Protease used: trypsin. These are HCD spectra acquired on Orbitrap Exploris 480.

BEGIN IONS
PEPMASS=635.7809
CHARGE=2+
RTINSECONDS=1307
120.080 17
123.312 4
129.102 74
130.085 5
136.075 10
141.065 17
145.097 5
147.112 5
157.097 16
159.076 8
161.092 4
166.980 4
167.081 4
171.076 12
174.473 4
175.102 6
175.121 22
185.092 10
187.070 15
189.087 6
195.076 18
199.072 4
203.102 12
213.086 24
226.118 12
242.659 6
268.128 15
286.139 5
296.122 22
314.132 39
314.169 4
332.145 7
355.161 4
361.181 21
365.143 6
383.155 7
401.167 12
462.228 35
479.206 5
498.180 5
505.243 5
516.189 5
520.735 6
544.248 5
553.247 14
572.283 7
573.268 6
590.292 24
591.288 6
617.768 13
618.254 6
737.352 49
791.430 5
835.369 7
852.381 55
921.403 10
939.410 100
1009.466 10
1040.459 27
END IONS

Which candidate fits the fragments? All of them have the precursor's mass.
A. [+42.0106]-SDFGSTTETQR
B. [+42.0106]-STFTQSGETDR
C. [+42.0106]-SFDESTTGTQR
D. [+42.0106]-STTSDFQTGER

Choose D, [+42.0106]-STTSDFQTGER. b and y ion matches: 1 for A, 4 for B, 1 for C and 10 for D.

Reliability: very strong, 99%
Assignments: imm(F) 120.080 | internal TG-18 141.065 | internal TG 159.076 | internal TS-28 161.092 | internal TS-18 171.076 | y(1) 175.121 | internal GE 187.070 | internal TS 189.087 | a(2) 203.102 | b(2)-18 213.086 | b(3)-18 314.132 | b(3) 332.145 | y(3) 361.181 | b(4)-18 401.167 | y(4) 462.228 | b(5)-18 516.189 | y(9)^2 520.735 | y(5)-18 572.283 | y(5)-17 573.268 | y(5) 590.292 | y(6) 737.352 | y(7)-17 835.369 | y(7) 852.381 | y(8)-18 921.403 | y(8) 939.410 | y(9) 1040.459